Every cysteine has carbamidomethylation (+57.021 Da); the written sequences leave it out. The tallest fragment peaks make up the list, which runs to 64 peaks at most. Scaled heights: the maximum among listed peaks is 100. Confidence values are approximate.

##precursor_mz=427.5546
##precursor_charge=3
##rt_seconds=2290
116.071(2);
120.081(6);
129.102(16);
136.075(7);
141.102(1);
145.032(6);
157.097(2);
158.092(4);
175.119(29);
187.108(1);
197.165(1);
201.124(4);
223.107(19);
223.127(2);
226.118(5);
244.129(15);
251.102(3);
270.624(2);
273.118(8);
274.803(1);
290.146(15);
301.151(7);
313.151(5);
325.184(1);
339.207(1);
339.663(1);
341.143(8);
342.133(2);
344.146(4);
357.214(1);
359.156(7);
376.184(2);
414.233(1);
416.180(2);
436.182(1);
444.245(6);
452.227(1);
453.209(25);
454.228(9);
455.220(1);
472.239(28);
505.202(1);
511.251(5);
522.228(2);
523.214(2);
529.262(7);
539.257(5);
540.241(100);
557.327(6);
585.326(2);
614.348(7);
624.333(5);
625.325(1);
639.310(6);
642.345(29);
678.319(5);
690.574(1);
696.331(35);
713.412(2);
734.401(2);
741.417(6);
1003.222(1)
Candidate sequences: {"KDDILGVSYN(deam)R": "99%"}
Mods: deamidation on N10
Calculated mass: 1279.6408 Da
Precursor mass error: +0.9 ppm
Matched intensity: 86%
Organism: Homo sapiens
Neutral mass: 1279.642 Da
Fragment matches:
175.119	y1
290.146	y2
453.209	y3
540.241	y4
270.624	y4²⁺
639.310	y5
696.331	y6
244.129	b2
359.156	b3
472.239	b4
585.326	b5
642.345	b6
741.417	b7
158.092	y1-NH3
273.118	y2-NH3
436.182	y3-NH3
522.228	y4-H2O
523.214	y4-NH3
678.319	y6-H2O
339.663	y6-H2O²⁺
226.118	b2-H2O
341.143	b3-H2O
342.133	b3-NH3
454.228	b4-H2O
624.333	b6-H2O
625.325	b6-NH3
444.245	a4
557.327	a5
614.348	a6
129.102	int GV-CO
157.097	int GV
187.108	int VS
223.107	int SY-CO
251.102	int SY
344.146	int DDI
357.214	int LGVS
136.075	Imm-Y

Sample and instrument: Sample source (organism): Homo sapiens. Proteins were digested with trypsin. Ion dissociation was performed by HCD.